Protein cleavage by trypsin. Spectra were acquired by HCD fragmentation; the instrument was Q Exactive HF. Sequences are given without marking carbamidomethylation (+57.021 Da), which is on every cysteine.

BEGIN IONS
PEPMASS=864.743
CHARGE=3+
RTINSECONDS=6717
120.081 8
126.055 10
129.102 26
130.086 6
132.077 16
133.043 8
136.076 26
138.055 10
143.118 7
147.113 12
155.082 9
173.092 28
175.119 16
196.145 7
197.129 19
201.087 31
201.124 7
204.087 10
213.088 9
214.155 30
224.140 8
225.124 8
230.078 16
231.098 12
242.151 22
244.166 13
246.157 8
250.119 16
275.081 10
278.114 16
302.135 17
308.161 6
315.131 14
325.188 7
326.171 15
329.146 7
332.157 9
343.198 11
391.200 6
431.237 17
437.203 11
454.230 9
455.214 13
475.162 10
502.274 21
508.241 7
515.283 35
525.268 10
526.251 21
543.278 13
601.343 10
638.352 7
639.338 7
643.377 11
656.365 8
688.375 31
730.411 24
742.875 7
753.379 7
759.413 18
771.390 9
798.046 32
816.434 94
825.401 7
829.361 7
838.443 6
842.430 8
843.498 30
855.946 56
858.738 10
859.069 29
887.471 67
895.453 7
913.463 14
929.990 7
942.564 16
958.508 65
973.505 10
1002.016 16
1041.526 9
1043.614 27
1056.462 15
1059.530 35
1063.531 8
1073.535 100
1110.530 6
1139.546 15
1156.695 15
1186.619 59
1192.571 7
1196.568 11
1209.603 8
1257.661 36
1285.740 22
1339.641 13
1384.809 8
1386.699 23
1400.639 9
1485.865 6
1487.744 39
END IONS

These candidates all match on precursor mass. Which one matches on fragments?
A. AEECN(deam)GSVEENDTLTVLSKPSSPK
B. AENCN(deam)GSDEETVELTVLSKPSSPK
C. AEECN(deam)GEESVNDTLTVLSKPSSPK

Candidate B.

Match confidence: firm, 99%
Annotation: 147.113 y1, 244.166 y2, 515.283 y5, 643.377 y6, 730.411 y7, 843.498 y8, 942.564 y9, 1043.614 y10, 1156.695 y11, 1285.740 y12, 1384.809 y13, 1485.865 y14, 929.990 y17 2+, 973.505 y18 2+, 1002.016 y19 2+, 1059.530 y20 2+, 1139.546 y21 2+, 1196.568 y22 2+, 798.046 y22 3+, 201.087 b2, 315.131 b3, 475.162 b4, 129.102 y1-H2O, 130.086 y1-NH3, 173.092 a2, 858.738 prec-H2O 3+, 859.069 prec-NH3 3+, 133.043 Imm-C(cam)